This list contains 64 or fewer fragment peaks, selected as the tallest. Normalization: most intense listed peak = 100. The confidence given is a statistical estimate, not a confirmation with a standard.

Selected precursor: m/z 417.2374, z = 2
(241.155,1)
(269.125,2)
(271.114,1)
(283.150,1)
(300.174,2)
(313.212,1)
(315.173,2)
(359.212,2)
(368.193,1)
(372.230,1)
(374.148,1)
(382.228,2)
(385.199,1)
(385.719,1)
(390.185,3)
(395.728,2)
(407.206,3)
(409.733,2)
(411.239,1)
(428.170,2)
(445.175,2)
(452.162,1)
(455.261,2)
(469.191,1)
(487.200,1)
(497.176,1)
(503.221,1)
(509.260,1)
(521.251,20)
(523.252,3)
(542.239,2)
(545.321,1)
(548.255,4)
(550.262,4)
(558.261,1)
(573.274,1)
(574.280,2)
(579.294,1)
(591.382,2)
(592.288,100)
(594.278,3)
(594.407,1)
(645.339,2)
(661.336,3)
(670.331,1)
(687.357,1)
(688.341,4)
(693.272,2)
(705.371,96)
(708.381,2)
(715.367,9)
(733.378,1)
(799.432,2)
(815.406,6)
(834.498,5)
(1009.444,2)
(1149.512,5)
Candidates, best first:
1) KLANTMR [95%]
Share of listed intensity explained: 69%; Bonds covered: 4 of 6; Protein match: Starch-binding associating with outer membrane (SAMN05444388_10230, A0A1M5IBU1); Location: 204-210; Stretches of unproven order: T5-R7
Fragment annotation: y3-NH3 = 390.19; y3 = 407.21; y4 = 521.25; y5-H2O = 574.28; y5 = 592.29; y6-H2O = 687.36; y6-NH3 = 688.34; y6 = 705.37

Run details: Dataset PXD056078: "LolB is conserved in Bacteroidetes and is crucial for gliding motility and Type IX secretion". The biological material was derived from Flavobacterium johnsoniae. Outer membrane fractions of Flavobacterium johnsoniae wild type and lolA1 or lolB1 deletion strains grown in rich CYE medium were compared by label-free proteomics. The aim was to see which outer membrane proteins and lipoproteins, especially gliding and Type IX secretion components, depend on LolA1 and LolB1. The proteins underwent trypsin digestion. Spectra were acquired on timsTOF Pro.